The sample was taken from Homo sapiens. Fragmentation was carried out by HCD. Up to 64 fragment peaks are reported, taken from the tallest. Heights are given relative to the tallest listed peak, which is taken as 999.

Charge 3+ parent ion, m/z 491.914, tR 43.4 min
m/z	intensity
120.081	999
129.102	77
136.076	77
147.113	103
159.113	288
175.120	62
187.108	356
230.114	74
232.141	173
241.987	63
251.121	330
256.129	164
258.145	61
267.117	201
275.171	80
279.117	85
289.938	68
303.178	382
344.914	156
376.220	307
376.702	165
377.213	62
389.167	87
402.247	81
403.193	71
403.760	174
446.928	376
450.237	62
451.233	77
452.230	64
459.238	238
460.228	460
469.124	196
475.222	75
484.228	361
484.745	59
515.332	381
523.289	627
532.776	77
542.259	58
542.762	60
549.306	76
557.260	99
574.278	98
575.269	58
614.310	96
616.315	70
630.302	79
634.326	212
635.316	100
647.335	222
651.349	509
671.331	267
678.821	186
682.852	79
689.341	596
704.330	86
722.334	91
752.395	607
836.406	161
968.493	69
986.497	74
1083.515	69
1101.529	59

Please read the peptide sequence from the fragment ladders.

Given a precursor m/z of 491.914 and a charge of 3+, the neutral mass equals 1472.720 Da.

y ions read from the C-terminal end; the starting point is water plus a proton (19.018):
y1 147.113: +128.095 = K
y2 275.171: +128.058 = Q
y3 376.220: +101.049 = T
y4 523.289: +147.069 = F
y5 651.349: +128.060 = Q
y6 752.395: +101.046 = T
y8 986.497: +234.102 = a gap that may be A + Y, or F + S, or H + P (this step gives no order)
y9 1101.529: +115.032 = D
The last y ion falls 372.20 short of MH+, which corresponds to a gap that this step does not resolve

b ladder, starting at 1.007 for a proton, read from the N-terminus:
b2 187.108: +186.101 = a gap that may be S + V (this step gives no order)
b(n) 575.269: +388.161 = a gap that this step does not resolve
b(n) 722.334: +147.065 = F

Given the precursor mass, the b ion at 187.108 and the y ion at 1101.529 break bonds that are 186.10 apart: a gap that may be W, or S + V (this step gives no order)
Given the precursor mass, the b ion at 575.269 and the y ion at 986.497 break bonds that are 87.03 apart: S

These singly charged ions give only part of the sequence: {186.101}{186.10}DSFTQFTQK.

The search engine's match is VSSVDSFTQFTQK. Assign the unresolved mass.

- VS: calculated 186.100, observed 186.101
- SV: calculated 186.100, observed 186.10
Total: 1472.715 Da calculated, 1472.720 Da from the precursor.

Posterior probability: 0.99
Peak assignments: {"imm(F)": 120.081, "y4": 523.289, "y6": 752.395, "y5": 651.349, "b2": 187.108, "y3": 376.220, "a2": 159.113, "y5-NH3": 634.326, "y12-H2O 2+": 678.821, "y6 2+": 376.702, "b3-H2O": 256.129, "y1": 147.113, "y11-H2O 2+": 635.316, "b6-H2O": 557.260, "b7": 722.334, "int. SSVD": 389.167, "b7-H2O": 704.330, "y2": 275.171, "y1-H2O": 129.102, "int. TQ": 230.114, "y8": 986.497, "y9-H2O": 1083.515, "y8-H2O": 968.493, "y7 2+": 450.237, "y2-NH3": 258.145, "y9-H2O 2+ M+1": 542.762, "y8-H2O 2+": 484.745, "y9": 1101.529, "b6": 575.269, "y9-H2O 2+": 542.259}